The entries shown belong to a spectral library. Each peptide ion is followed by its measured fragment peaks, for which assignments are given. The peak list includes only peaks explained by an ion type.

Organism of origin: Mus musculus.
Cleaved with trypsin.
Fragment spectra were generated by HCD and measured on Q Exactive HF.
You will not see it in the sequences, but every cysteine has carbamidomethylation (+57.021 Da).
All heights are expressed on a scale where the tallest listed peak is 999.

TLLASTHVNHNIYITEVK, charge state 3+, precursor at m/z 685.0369
129.102 / 112 <y1-H2O>
130.086 / 77 <y1-NH3>
136.075 / 42 <Y immonium>
147.112 / 122 <y1>
157.133 / 32 <internal LA-CO>
185.128 / 33 <internal LA>
187.143 / 999 <a2>
199.180 / 67 <internal LL-CO>
215.138 / 403 <b2>
227.174 / 45 <internal LL>
231.096 / 16 <internal TE>
237.134 / 15 <internal HV>
246.181 / 137 <y2>
328.221 / 54 <b3>
357.213 / 15 <y3-H2O>
375.223 / 14 <y3>
397.179 / 13 <internal ASTH>
476.268 / 85 <y4>
589.354 / 20 <y5>
724.372 / 49 <b13-NH3^2>
733.887 / 30 <y12^2>
752.415 / 74 <y6>
784.411 / 15 <y13^2>
827.935 / 33 <y14^2>
863.443 / 56 <y15^2>
865.492 / 18 <y7>
911.465 / 14 <y16-NH3^2>
919.984 / 75 <y16^2>
979.531 / 20 <y8>
1116.599 / 18 <y9>
1230.637 / 51 <y10>
Confidence: 99%